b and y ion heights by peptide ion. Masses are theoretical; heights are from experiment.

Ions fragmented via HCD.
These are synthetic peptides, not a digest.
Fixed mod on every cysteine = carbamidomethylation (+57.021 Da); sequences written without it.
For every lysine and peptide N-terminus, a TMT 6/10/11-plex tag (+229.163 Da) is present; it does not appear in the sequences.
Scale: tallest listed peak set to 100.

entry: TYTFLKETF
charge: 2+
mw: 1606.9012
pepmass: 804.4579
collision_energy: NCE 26
productMz: [331.218, 494.281, 595.329, 606.873, 671.395, 721.918, 742.397, 753.434, 855.481, 866.518, 1013.587, 1114.635, 1277.698]
intensity: [35, 25, 20, 35, 100, 84, 23, 25, 24, 22, 26, 26, 28]
ann: ["b1", "b2", "b3", "b6²⁺", "b7²⁺", "b8²⁺", "b4", "y4", "b5", "y5", "y6", "y7", "y8"]

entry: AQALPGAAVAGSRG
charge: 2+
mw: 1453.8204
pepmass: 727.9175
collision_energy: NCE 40
productMz: [232.140, 301.207, 319.172, 376.194, 429.266, 447.231, 500.303, 546.299, 613.387, 617.337, 688.374, 690.401, 745.395, 767.461, 838.498, 842.448, 909.536, 955.532, 1008.604, 1026.569, 1079.641, 1154.628]
intensity: [3, 51, 3, 6, 84, 11, 100, 4, 75, 4, 3, 2, 8, 12, 18, 90, 21, 17, 5, 16, 2, 15]
ann: ["y2", "b1", "y3", "y4", "b2", "y5", "b3", "y6", "b4", "y7", "y8", "b13²⁺", "y9", "b6", "b7", "y10", "b8", "y11", "b9", "y12", "b10", "y13"]

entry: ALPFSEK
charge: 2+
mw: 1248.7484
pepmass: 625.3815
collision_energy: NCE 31
productMz: [301.207, 376.276, 414.291, 418.739, 475.281, 505.318, 511.344, 592.350, 658.413, 739.419, 745.445, 836.472, 874.487, 949.556]
intensity: [51, 17, 100, 6, 7, 5, 2, 11, 4, 5, 3, 83, 5, 14]
ann: ["b1", "y1", "b2", "y5²⁺", "y6²⁺", "y2", "b3", "y3", "b4", "y4", "b5", "y5", "b6", "y6"]

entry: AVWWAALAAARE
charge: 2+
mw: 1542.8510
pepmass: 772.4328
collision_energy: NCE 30
productMz: [301.207, 375.199, 400.276, 446.236, 517.273, 586.355, 630.357, 698.906, 701.394, 772.431, 843.471, 914.509, 958.510, 1027.593, 1098.630, 1144.590, 1243.658]
intensity: [3, 1, 4, 1, 1, 2, 1, 2, 1, 100, 1, 1, 2, 1, 1, 2, 2]
ann: ["b1", "y3", "b2", "y4", "y5", "b3", "y6", "b11²⁺", "y7", "y8", "b5", "b6", "y9", "b7", "b8", "y10", "y11"]

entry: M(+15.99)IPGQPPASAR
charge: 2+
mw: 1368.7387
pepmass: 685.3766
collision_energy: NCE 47
productMz: [175.119, 246.156, 251.143, 299.669, 333.188, 377.206, 404.225, 490.290, 501.278, 598.331, 644.364, 726.389, 772.422, 783.411, 880.464, 993.548]
intensity: [100, 24, 1, 3, 14, 76, 6, 24, 20, 82, 6, 5, 6, 13, 80, 15]
ann: ["y1", "y2", "y5²⁺", "y6²⁺", "y3", "b1", "y4", "b2", "y5", "y6", "b4", "y7", "b5", "y8", "y9", "y10"]

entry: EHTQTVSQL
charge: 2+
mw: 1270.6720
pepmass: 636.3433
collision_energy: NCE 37
productMz: [132.102, 260.160, 347.193, 359.213, 363.193, 413.716, 463.251, 496.272, 506.767, 570.796, 597.319, 725.378, 826.426, 925.494, 1012.526]
intensity: [6, 14, 14, 26, 91, 100, 14, 60, 14, 3, 49, 49, 49, 23, 11]
ann: ["y1", "y2", "y3", "b1", "b4²⁺", "b5²⁺", "b6²⁺", "b2", "b7²⁺", "b8²⁺", "b3", "b4", "b5", "b6", "b7"]

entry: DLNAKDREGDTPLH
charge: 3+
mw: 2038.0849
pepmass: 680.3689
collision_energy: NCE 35
productMz: [156.077, 269.161, 345.197, 366.214, 458.281, 467.261, 500.813, 558.327, 572.324, 636.377, 643.361, 729.409, 786.923, 791.413, 837.447, 847.955, 885.973, 924.453, 942.515, 1115.646]
intensity: [100, 3, 10, 6, 3, 6, 2, 9, 4, 2, 2, 3, 32, 4, 4, 1, 4, 3, 22, 3]
ann: ["y1", "y2", "b1", "y3", "b2", "y4", "b5²⁺", "b6²⁺", "b3", "b7²⁺", "b4", "b9²⁺", "b10²⁺", "y12²⁺", "b11²⁺", "y13²⁺", "b12²⁺", "y8", "b13²⁺", "b6"]

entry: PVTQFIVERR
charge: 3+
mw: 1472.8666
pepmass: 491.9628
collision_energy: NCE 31
productMz: [166.114, 175.119, 230.635, 280.169, 327.223, 331.220, 336.711, 410.245, 426.291, 460.263, 474.275, 524.799, 527.339, 559.331, 650.385, 655.398, 672.415, 802.466, 819.484, 915.550, 1014.619, 1143.661]
intensity: [100, 50, 1, 7, 1, 7, 8, 7, 21, 12, 3, 4, 17, 26, 29, 60, 10, 43, 6, 9, 4, 22]
ann: ["y2²⁺", "y1", "y3²⁺", "y4²⁺", "b1", "y2", "y5²⁺", "y6²⁺", "b2", "y3", "y7²⁺", "y8²⁺", "b3", "y4", "b9²⁺", "b4", "y5", "b5", "y6", "b6", "b7", "b8"]

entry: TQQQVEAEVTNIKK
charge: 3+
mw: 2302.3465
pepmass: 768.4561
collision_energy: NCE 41
productMz: [331.218, 367.270, 376.276, 423.812, 459.276, 480.834, 531.358, 580.892, 587.335, 645.413, 680.932, 715.394, 733.534, 745.453, 814.462, 846.618, 859.017, 943.505, 960.661, 964.546, 1014.542, 1061.708, 1143.584, 1160.777, 1242.653, 1289.819, 1343.700, 1360.856, 1457.743, 1489.899, 1570.827, 1588.967]
intensity: [53, 6, 63, 7, 69, 12, 14, 12, 69, 7, 8, 100, 50, 9, 41, 13, 3, 46, 18, 3, 27, 30, 36, 11, 9, 8, 5, 9, 6, 10, 3, 4]
ann: ["b1", "y2²⁺", "y1", "y3²⁺", "b2", "y4²⁺", "y5²⁺", "y6²⁺", "b3", "y7²⁺", "y8²⁺", "b4", "y2", "y9²⁺", "b5", "y3", "y11²⁺", "b6", "y4", "b13²⁺", "b7", "y5", "b8", "y6", "b9", "y7", "b10", "y8", "b11", "y9", "b12", "y10"]

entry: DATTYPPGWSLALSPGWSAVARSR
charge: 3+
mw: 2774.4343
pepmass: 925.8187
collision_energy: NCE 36
productMz: [175.119, 262.151, 345.197, 416.234, 489.289, 495.267, 517.282, 543.794, 587.310, 618.330, 643.852, 679.370, 746.427, 779.428, 781.393, 878.446, 949.505, 989.528, 998.032, 1032.520, 1079.563, 1086.580, 1130.087, 1173.612, 1180.611, 1216.130, 1286.696, 1301.169, 1357.734]
intensity: [16, 3, 17, 10, 5, 2, 11, 23, 13, 35, 4, 6, 5, 7, 100, 10, 7, 17, 31, 15, 6, 27, 7, 16, 5, 14, 8, 4, 4]
ann: ["y1", "y2", "b1", "b2", "y4", "y9²⁺", "b3", "y10²⁺", "y11²⁺", "b4", "y12²⁺", "y13²⁺", "y7", "y15²⁺", "b5", "b6", "y18²⁺", "y9", "y19²⁺", "b8", "y20²⁺", "y10", "y21²⁺", "y11", "y22²⁺", "y23²⁺", "y12", "b23²⁺", "y13"]

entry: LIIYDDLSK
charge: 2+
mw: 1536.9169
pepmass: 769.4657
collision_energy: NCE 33
productMz: [343.254, 376.276, 456.338, 463.308, 569.422, 576.392, 691.419, 732.486, 806.446, 847.513, 962.540, 969.509, 1075.624, 1082.593, 1195.677]
intensity: [88, 20, 100, 22, 45, 60, 49, 14, 25, 24, 34, 40, 7, 35, 31]
ann: ["b1", "y1", "b2", "y2", "b3", "y3", "y4", "b4", "y5", "b5", "b6", "y6", "b7", "y7", "y8"]

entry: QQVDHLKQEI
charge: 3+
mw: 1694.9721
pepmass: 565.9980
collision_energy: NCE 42
productMz: [132.102, 358.229, 419.224, 486.287, 585.356, 654.395, 700.383, 746.461, 837.442, 859.545]
intensity: [7, 20, 51, 40, 15, 4, 100, 29, 11, 15]
ann: ["y1", "b1", "b5²⁺", "b2", "b3", "b7²⁺", "b4", "y4", "b5", "y5"]

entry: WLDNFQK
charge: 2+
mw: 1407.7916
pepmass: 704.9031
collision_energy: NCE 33
productMz: [376.276, 416.250, 504.334, 529.334, 644.361, 651.403, 758.403, 765.446, 880.473, 905.472, 993.557, 1033.530]
intensity: [39, 64, 25, 27, 100, 19, 17, 79, 31, 13, 32, 13]
ann: ["y1", "b1", "y2", "b2", "b3", "y3", "b4", "y4", "y5", "b5", "y6", "b6"]